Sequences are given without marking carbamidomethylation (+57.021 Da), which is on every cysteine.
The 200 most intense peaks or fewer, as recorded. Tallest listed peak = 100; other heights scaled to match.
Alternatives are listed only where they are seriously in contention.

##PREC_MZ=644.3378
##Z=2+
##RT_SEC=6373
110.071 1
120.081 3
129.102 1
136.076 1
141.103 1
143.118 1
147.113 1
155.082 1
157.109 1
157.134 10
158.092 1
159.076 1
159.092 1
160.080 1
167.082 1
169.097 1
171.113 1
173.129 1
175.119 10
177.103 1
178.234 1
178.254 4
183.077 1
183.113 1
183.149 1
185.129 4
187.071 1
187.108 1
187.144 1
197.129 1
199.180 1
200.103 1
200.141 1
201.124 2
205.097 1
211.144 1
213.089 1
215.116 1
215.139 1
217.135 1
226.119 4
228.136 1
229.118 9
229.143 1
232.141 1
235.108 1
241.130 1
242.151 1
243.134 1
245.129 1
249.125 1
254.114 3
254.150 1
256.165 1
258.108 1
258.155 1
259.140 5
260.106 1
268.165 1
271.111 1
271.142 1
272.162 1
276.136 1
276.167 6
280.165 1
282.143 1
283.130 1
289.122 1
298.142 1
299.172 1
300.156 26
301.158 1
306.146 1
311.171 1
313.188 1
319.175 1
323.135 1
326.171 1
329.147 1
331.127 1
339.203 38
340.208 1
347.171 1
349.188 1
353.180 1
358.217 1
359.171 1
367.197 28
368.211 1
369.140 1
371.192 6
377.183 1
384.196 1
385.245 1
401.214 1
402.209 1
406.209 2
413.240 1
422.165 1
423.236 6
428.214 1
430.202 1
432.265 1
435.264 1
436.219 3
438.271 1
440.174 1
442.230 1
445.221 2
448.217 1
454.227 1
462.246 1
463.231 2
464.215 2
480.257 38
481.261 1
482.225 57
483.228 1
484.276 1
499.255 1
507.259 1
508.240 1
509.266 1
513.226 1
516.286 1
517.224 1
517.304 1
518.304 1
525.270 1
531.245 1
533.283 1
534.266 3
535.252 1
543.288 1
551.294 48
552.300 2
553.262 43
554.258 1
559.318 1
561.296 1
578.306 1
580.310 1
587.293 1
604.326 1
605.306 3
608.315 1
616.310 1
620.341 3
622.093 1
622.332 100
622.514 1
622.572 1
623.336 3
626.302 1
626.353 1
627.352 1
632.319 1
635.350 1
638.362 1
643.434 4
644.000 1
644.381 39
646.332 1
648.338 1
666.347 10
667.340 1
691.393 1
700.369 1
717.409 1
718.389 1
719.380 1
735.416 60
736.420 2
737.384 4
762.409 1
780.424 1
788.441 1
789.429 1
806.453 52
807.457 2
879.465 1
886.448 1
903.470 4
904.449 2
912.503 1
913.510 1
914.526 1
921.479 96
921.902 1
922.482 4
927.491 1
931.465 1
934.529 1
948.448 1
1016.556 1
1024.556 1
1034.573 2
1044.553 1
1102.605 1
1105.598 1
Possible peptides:
- [Gln->pyro-Glu]-QAAIDALAAGFTR (confidence 99%)
Molecular formula: C57H90N16O18
Mass error: -0.7 ppm
Explained intensity: 85%
Bonds covered: 11 of 12
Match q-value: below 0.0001
Source protein: Aminotransferase (Moth_1490, Q2RIE0)
Location: 50-62
Measured neutral mass: 1286.661 Da
Residues the ladder does not order: Q1-A2
Fragment matches:
- F immonium, 120.081
- a2+, 155.082
- y1-H2O+, 157.109
- int AI-CO, 157.134
- y1-NH3+, 158.092
- int DA-CO, 159.076
- y1+, 175.119
- int GF-CO, 177.103
- b2+, 183.077
- int AI, 185.129
- int DA, 187.071
- int AAG, 200.103
- int ID-CO, 201.124
- int GF, 205.097
- a3+, 226.119
- int ID, 229.118
- int FT, 249.125
- b3+, 254.114
- int AAI, 256.165
- y2-H2O+, 258.155
- y2-NH3+, 259.140
- int AGF, 276.136
- y2+, 276.167
- int AID, 300.156
- int AID isotope, 301.158
- int GFT, 306.146
- int LAAG, 313.188
- a4+, 339.203
- a4+ isotope, 340.208
- int AAGF, 347.171
- b4-H2O+, 349.188
- b4+, 367.197
- y7++, 368.211
- int AAID, 371.192
- int AGFT, 377.183
- y3-NH3+, 406.209
- int IDAL, 413.240
- y3+, 423.236
- a5+, 454.227
- y4-H2O+, 462.246
- y4-NH3+, 463.231
- b5-H2O+, 464.215
- y4+, 480.257
- y4+ isotope, 481.261
- b5+, 482.225
- b5+ isotope, 483.228
- a6+, 525.270
- y5-H2O+, 533.283
- y5-NH3+, 534.266
- b6-H2O+, 535.252
- y5+, 551.294
- y5+ isotope, 552.300
- b6+, 553.262
- y12-NH3++, 580.310
- y6-H2O+, 604.326
- y6-NH3+, 605.306
- y6+, 622.332
- y6+ isotope, 623.336
- b7-H2O+, 648.338
- b7+, 666.347
- y7-H2O+, 717.409
- y7-NH3+, 718.389
- b8-H2O+, 719.380
- y7+, 735.416
- y7+ isotope, 736.420
- b8+, 737.384
- y8-H2O+, 788.441
- y8-NH3+, 789.429
- y8+, 806.453
- y8+ isotope, 807.457
- y9-H2O+, 903.470
- y9-NH3+, 904.449
- y9+, 921.479
- y9+ isotope, 922.482
- y10-H2O+, 1016.556
- y10+, 1034.573
- y11+, 1105.598

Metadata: Source organism: Moorella thermoacetica ATCC 39073. The sample: strain: ATCC 39073. Protease for the digest: trypsin. Tandem mass spectra were obtained on Orbitrap Fusion Lumos by means of HCD fragmentation.